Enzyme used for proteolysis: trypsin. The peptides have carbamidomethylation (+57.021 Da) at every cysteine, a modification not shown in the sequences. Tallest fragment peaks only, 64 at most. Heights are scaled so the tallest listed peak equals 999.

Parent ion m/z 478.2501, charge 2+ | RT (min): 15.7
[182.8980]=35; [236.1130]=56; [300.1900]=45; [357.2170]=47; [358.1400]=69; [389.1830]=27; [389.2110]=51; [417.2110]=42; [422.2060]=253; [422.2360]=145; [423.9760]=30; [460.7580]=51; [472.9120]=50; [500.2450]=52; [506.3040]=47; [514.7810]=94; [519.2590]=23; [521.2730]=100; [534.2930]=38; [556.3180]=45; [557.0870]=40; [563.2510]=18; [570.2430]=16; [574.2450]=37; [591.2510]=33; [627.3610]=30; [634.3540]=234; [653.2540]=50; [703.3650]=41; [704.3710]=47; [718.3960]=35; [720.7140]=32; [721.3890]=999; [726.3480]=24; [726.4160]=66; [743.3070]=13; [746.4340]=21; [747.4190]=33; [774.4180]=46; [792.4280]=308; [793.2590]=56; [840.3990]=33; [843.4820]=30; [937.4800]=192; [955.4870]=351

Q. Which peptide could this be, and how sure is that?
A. YASLVMSGK - 99%

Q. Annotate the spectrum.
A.
422.2060: y4
521.2730: y5
634.3540: y6
721.3890: y7
792.4280: y8
534.2930: b5
704.3710: y7-NH3
774.4180: y8-H2O
417.2110: b4-H2O
955.4870: prec
300.1900: SLV internal

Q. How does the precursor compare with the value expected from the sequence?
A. The theoretical m/z is 478.2495, which gives an error of +1.2 ppm.

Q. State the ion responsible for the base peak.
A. m/z 721.3890 represents y7, namely the last 7 residues (SLVMSGK), charge 1+.

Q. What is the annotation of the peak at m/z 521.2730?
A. m/z 521.2730 corresponds to y5, i.e. the last 5 residues (VMSGK), charge 1+.

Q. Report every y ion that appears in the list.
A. y4, y5, y6, y7 and y8.